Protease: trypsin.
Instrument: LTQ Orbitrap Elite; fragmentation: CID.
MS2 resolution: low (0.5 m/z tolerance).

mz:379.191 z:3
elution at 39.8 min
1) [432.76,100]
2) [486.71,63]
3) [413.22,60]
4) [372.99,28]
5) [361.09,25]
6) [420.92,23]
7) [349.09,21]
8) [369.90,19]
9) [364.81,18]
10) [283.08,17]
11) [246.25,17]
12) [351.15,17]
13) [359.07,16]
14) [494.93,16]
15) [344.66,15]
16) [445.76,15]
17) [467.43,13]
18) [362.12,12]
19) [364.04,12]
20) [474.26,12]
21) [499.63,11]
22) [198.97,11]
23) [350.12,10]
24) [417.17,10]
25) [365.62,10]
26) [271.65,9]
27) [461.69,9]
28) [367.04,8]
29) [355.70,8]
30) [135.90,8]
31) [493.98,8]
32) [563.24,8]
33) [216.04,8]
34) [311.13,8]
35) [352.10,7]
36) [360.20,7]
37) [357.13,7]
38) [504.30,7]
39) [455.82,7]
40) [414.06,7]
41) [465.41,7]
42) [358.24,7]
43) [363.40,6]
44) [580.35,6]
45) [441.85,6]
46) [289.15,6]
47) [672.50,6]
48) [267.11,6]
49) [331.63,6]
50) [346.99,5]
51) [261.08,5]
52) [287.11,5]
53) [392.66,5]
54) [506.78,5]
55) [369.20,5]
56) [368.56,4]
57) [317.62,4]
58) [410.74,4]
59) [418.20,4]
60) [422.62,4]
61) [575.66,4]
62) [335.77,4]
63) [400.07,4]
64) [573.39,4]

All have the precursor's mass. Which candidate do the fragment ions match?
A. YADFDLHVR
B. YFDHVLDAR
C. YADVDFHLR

B - YFDHVLDAR.

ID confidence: 99%
Marked peaks: 246.25 [y(2)+]; 283.08 [a(2)+]; 311.13 [b(2)+]; 355.70 [y(6)++]; 361.09 [y(3)+]; 413.22 [y(7)++]; 445.76 [b(7)++]; 474.26 [y(4)+]; 486.71 [y(8)++]; 563.24 [b(4)+]; 573.39 [y(5)+]